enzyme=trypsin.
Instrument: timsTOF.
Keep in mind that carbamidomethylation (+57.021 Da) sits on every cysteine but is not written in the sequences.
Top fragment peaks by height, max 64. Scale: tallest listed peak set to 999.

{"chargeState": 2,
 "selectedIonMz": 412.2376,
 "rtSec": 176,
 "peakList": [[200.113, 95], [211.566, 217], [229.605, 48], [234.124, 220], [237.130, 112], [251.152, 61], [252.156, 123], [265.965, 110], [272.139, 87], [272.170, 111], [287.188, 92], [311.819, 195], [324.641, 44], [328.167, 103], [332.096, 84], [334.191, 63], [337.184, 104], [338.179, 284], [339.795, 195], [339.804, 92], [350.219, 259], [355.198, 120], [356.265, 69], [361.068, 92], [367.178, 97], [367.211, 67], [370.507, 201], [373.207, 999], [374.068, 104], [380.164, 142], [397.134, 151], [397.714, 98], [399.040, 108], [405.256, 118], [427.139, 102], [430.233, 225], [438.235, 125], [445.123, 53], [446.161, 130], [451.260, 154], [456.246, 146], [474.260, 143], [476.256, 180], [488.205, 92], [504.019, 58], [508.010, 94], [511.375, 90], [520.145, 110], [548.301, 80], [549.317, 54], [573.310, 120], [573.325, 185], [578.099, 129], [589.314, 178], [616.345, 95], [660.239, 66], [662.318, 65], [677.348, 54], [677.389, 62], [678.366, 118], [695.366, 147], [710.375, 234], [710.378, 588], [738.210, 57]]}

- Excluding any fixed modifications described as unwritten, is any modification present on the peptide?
  No, there is none to report.

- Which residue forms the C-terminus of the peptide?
  Lysine, written K.

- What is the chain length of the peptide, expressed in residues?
  Peptide length = 7 residues.

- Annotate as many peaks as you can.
  b2 251.15
b3 350.22
y3-H2O 355.20
y3 373.21
b4 451.26
y4-H2O 456.25
y4 474.26
y5 573.33
y6 710.38

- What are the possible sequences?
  {"LHVTPEK": "98%"}

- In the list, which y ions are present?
  y3, y4, y5 and y6.

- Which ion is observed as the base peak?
  The ion at m/z 373.207 is y3, corresponding to the last 3 residues (PEK), charge 1+.